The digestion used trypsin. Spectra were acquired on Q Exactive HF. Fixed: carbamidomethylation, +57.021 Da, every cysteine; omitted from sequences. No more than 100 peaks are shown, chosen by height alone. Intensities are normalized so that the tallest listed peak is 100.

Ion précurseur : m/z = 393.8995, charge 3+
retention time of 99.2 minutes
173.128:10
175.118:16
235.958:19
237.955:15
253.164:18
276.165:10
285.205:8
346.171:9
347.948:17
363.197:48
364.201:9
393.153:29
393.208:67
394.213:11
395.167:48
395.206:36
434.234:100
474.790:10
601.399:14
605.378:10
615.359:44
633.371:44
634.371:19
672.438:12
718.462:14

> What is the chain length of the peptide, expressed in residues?
10 residues in total.

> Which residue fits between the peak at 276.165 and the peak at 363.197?
Spacing 87.032 -> serine (S), residue mass 87.032.

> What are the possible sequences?
LRLYSIASTR
ID confidence: 99%
Close rivals: none

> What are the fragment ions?
175.118 = y1, 253.164 = b2-NH3, 276.165 = y2, 346.171 = y3-NH3, 363.197 = y3, 364.201 = y3 iso1, 434.234 = y4, 605.378 = a5, 615.359 = b5-H2O, 633.371 = b5, 634.371 = b5 iso1

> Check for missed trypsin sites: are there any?
1 in total, after R2.

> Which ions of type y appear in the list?
y1, y2, y3 and y4.